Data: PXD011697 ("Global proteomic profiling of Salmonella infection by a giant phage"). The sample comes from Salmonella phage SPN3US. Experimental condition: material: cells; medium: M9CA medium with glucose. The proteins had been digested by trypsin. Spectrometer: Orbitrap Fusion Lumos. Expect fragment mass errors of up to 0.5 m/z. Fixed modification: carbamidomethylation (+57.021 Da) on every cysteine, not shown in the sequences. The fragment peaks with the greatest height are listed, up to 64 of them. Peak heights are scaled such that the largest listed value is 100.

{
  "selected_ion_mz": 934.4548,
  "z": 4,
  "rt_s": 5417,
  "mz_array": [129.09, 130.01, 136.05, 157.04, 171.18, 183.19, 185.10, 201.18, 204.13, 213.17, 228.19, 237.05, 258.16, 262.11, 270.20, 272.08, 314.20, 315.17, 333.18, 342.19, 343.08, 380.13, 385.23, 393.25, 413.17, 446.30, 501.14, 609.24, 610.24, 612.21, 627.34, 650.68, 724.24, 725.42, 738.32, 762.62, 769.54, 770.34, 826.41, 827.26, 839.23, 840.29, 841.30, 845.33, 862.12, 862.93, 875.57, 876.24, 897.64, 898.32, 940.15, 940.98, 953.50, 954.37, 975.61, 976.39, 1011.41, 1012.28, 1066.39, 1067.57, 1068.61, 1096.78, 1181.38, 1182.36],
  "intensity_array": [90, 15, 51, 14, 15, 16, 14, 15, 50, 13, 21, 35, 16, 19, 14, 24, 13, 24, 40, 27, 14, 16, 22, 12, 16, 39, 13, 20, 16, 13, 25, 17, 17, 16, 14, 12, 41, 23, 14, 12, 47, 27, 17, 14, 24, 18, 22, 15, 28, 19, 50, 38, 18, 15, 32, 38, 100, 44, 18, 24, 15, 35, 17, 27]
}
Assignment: KVPTADLEDDRPSLPDEAALGVTYDNIDDYLEGK (0.99)
Chemical formula: C162H252N40O61 | Theoretical neutral mass: 3733.7847 Da | Precursor mass error: +1.5 ppm | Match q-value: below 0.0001 | Residues whose order the peaks leave open: K1-V2, P3-D6, L7-L14, P15-D16, L20-Y24, N26-I27, G33-K34
Ion assignments:
129.09	y1-18
136.05	Imm-Y
204.13	y2
228.19	b2
315.17	y3-18
333.18	y3
446.30	y4
609.24	y5
612.21	b6
724.24	y6
769.54	b14^2
839.23	y7
840.29	y7 iso1
875.57	b16^2
940.15	b17^2
975.61	b18^2
1011.41	b19^2
1066.39	y9
1067.57	b20^2 or b10-17
1181.38	y10